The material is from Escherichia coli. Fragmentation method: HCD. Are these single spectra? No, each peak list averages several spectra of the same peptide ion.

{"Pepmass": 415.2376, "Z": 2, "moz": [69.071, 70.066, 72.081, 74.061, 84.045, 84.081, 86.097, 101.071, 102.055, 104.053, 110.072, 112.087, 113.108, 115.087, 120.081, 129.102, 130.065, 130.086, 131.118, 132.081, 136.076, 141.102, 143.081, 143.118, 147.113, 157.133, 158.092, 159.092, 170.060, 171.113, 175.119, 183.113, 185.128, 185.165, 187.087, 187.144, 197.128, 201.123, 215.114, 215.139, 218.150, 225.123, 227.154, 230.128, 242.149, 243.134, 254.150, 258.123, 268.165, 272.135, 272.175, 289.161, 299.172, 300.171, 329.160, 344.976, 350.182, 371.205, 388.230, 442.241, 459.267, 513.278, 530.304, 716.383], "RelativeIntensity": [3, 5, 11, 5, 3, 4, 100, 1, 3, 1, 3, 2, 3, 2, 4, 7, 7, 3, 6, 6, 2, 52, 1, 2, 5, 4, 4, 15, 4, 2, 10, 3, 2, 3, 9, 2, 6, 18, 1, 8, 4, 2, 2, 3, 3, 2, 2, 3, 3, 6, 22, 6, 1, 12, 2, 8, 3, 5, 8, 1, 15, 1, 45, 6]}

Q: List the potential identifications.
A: IWAAVGGR
ID confidence: near certain

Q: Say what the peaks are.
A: 72.081 (imm V), 86.097 (imm L/I), 112.087 (imm R-NH3), 115.087 (AA-CO internal), 143.081 (AA internal), 143.118 (AV-CO internal), 158.092 (y1-NH3), 159.092 (imm W), 171.113 (AV internal), 175.119 (y1), 215.114 (y2-NH3), 230.128 (WA-CO internal), 242.149 (AAV internal), 258.123 (WA internal), 272.135 (y3-NH3), 272.175 (a2), 289.161 (y3), 299.172 (AAVG internal), 300.171 (b2), 329.160 (WAA internal), 350.182 (y7-NH3^2), 371.205 (b3), 388.230 (y4), 442.241 (b4), 459.267 (y5), 513.278 (y6-NH3), 530.304 (y6), 716.383 (y7)

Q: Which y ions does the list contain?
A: y1, y3, y4, y5, y6 and y7.

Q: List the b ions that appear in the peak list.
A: b2, b3 and b4.

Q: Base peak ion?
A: What appears at m/z 86.097 is imm L/I, namely the immonium ion of leucine or isoleucine.

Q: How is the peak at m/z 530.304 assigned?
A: The ion observed at m/z 530.304 is y6. It represents the last 6 residues (AAVGGR), charge 1+.